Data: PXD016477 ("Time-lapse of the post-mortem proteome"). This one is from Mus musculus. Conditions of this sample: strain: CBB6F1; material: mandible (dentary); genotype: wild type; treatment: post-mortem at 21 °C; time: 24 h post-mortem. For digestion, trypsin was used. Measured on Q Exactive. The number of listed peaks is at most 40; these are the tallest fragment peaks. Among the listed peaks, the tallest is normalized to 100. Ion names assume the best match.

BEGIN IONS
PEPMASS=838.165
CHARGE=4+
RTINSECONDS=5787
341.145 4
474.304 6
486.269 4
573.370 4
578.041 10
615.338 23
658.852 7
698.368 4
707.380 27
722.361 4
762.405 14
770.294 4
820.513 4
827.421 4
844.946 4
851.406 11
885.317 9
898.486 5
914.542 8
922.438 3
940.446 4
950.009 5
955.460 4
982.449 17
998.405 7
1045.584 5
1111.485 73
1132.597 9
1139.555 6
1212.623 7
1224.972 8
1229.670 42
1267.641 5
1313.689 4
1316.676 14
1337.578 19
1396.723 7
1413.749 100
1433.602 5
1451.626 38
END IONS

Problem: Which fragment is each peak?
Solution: 474.304: y4, 573.370: y5 +V, 914.542: y8 +NNL, 1045.584: y9 +M, 1229.670: y11 +PS, 615.338: y11^2, 658.852: y12^2 +S, 1413.749: y13 +P, 707.380: y13^2, 844.946: y15^2 +FQ, 950.009: y17^2 +PL, 722.361: b6, 851.406: b7 +E, 982.449: b8 +M, 1111.485: b9 +E, 1337.578: b11 +PE, 1451.626: b12 +N, 1396.723: y13-NH3, 698.368: y13-H2O^2, 762.405: y14-H2O^2, 1433.602: b12-H2O, 341.145: PEN internal, 486.269: PLFQ internal

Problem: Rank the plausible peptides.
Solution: {"ILDGWHEMEPENPLFQPSPSMNNLVAQKK": 0.99}